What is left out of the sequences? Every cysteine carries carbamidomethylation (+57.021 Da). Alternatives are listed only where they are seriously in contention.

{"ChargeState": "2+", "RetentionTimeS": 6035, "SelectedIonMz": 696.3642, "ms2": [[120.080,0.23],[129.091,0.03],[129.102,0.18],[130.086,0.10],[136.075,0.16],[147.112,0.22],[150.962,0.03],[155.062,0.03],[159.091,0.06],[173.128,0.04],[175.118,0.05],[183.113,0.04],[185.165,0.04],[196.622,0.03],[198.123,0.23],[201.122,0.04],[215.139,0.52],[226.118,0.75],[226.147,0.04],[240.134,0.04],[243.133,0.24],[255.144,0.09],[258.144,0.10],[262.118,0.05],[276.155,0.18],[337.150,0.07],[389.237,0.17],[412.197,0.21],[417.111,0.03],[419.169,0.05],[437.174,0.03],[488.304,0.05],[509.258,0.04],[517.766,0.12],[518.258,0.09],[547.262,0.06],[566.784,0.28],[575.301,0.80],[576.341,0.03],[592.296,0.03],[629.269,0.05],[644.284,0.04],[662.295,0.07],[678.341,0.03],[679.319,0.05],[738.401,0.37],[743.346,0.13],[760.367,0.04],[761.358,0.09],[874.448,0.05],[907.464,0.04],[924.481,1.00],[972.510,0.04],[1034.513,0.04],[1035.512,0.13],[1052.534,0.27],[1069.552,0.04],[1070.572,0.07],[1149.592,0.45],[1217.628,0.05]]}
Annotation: [(129.102, "y1-H2O"), (130.086, "y1-NH3"), (136.075, "Y immonium"), (147.112, "y1"), (159.091, "W immonium"), (198.123, "internal-PQ-CO"), (215.139, "a2"), (226.118, "internal-PQ"), (243.133, "b2"), (258.144, "y2-H2O"), (276.155, "y2"), (389.237, "y3"), (412.197, "internal-PQW"), (488.304, "y4"), (517.766, "y8-H2O^2"), (518.258, "y8-NH3^2"), (566.784, "y9-NH3^2"), (575.301, "y9^2"), (662.295, "internal-PQWYS"), (738.401, "y6"), (761.358, "internal-PQWYSV"), (924.481, "y7"), (1035.512, "y8-NH3"), (1052.534, "y8"), (1149.592, "y9")]
Candidate: LEPQWYSVLEK (confident)
Molecular formula: C66H98N14O19 | Share of listed intensity explained: 79% | Backbone bonds with an ion: 8 of 10 | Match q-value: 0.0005 | Protein: Low affinity immunoglobulin gamma Fc region receptor III-B (FCGR3B, O75015) | Location: 30-40 | Species: Homo sapiens | Neutral mass: 1390.714 Da | Peptide ends: one end was not made by the enzyme | Residues the ladder does not order: L1-E2, Y6-S7

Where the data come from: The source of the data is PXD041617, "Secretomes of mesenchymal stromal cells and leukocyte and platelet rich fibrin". Source organism: Homo sapiens. Conditioned media (48 h supplement-free culture or L-PRF), 3 kDa ultrafiltration, BCA assay, 10 µg protein trypsin digested; 0.5 µg peptides on Ultimate 3000 nano-LC with Orbitrap Exploris 480, label-free quantitation. Conditions of this sample: material: L-PRF conditioned medium; extract: conditioned medium, 3 kDa ultrafiltration. Cleaved with trypsin. Fragmentation = HCD.